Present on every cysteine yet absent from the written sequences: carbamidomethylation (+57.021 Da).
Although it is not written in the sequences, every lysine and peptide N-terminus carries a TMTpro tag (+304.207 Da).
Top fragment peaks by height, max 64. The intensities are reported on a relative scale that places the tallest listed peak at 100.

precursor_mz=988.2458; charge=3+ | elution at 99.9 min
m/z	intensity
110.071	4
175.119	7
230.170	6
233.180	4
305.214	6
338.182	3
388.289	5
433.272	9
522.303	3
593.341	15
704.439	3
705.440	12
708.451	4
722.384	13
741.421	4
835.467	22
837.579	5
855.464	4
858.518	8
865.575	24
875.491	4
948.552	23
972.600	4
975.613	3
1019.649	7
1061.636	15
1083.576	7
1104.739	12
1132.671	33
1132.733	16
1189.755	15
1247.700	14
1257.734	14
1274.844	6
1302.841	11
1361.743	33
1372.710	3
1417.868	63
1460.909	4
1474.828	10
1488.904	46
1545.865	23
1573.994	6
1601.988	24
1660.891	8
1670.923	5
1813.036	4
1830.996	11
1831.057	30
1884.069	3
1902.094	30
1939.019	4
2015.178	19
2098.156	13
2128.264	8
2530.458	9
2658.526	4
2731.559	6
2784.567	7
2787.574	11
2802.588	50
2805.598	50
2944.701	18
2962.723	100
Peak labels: y1 = 175.119; y2 = 338.182; y4 = 522.303; y5 = 593.341; y6 = 722.384; y7 = 835.467; y8 = 948.552; y9 = 1061.636; y10 = 1132.671; y11 = 1247.700; y12 = 1361.743; y13 = 1474.828; y14 = 1545.865; y15 = 1660.891; y17 = 1830.996; y20 = 2098.156; y21 = 2530.458; b1 = 433.272; b2 = 865.575; b4 = 1019.649; b5 = 1132.733; b6 = 1189.755; b7 = 1302.841; b8 = 1417.868; b9 = 1488.904; b10 = 1601.988; b11 2+ = 858.518; b12 = 1831.057; b13 = 1902.094; b14 = 2015.178; b15 = 2128.264; b12-H2O = 1813.036; b13-H2O = 1884.069; a2 = 837.579; a5 = 1104.739; a7 = 1274.844; a9 = 1460.909; a10 = 1573.994; precursor = 2962.723; intact tag = 305.214
Sequences that fit:
- QKPGIGLDAINDALLLEAAIYR, near certain
Chemical formula: C122[13C]14H226N30[15N]4O38
Calculated monoisotopic mass: 2961.7148 Da
Bonds covered: 19 of 21
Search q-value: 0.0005
Precursor neutral mass: 2961.716 Da
Residues the ladder does not order: P3-G4, A19-I20

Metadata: The biological source of the sample is Rattus norvegicus. Recorded for this sample: material: hippocampus; time: aged (70 weeks old at start); tmt mix: ethanol gavage and water gavage rats; fraction: 10. The peptides come from proteins digested with trypsin. Acquisition instrument: Q Exactive HF.